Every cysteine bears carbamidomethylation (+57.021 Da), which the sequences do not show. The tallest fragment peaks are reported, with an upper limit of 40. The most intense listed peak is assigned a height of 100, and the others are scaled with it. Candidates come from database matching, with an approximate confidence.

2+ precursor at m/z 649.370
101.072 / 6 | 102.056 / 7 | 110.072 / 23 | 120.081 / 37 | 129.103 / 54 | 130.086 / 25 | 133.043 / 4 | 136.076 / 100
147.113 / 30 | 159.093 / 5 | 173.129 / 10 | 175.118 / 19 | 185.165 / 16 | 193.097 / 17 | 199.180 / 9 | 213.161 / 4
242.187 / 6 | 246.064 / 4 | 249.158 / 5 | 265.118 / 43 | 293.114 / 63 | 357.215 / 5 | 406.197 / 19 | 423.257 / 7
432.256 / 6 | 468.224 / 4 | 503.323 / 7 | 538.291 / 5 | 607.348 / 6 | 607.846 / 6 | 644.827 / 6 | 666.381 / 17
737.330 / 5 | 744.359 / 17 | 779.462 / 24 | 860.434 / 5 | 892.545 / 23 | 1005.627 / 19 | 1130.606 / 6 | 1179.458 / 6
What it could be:
- YELLLKDYLK	0.90
Mods: none | Monoisotopic mass: 1296.7329 Da | Share of listed intensity explained: 67% | Protein: FYVE, RhoGEF and PH domain-containing protein 3 (FGD3, Q5JSP0) | Protein positions: 303-312 | Taxon: Homo sapiens | Measured neutral mass: 1296.725 Da | Residues the ladder does not order: Y1-E2, Y8-L9
Explained peaks: 147.113 [y1], 423.257 [y3], 538.291 [y4], 666.381 [y5], 779.462 [y6], 892.545 [y7], 1005.627 [y8], 503.323 [y8++], 293.114 [b2], 406.197 [b3], 129.103 [y1-H2O], 130.086 [y1-NH3], 242.187 [y2-H2O], 265.118 [a2], 357.215 [internal LKD], 102.056 [imm. E], 136.076 [imm. Y]

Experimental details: organism=Homo sapiens. Experimental condition: material: peripheral blood mononuclear cells; treatment: inflammatory stimulation plus dexamethasone; extract: cytoplasmic proteins. Digestion protease: trypsin. Method used for fragmentation: HCD.